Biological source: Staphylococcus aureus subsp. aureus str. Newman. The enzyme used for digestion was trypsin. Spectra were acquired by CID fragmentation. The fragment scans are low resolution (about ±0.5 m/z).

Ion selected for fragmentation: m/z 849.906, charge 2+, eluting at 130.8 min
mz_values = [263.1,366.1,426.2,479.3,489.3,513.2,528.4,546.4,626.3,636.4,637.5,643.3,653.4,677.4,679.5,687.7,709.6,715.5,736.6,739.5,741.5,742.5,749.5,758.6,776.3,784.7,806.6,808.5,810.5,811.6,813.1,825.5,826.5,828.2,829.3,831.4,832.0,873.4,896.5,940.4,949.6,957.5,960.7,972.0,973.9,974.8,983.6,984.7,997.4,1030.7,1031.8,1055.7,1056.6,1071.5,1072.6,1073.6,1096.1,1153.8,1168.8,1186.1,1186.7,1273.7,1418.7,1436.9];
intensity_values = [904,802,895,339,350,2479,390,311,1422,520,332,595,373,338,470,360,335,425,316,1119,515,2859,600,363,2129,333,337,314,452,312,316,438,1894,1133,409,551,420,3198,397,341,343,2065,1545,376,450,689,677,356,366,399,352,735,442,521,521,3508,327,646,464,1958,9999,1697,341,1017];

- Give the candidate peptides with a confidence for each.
  * IK[+8.0142]DYDVMSLISYDE [near certain, 99%]

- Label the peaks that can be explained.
  263.1 = y2, 426.2 = y3, 513.2 = y4, 739.5 = y6, 826.5 = y7, 957.5 = y8, 528.4 = b4, 643.3 = b5, 742.5 = b6, 873.4 = b7, 960.7 = b8, 1073.6 = b9, 1186.7 = b10, 1273.7 = b11, 1436.9 = b12, 808.5 = y7-18, 1055.7 = b9-18, 1168.8 = b10-18, 1418.7 = b12-18, 626.3 = y5 or b5-17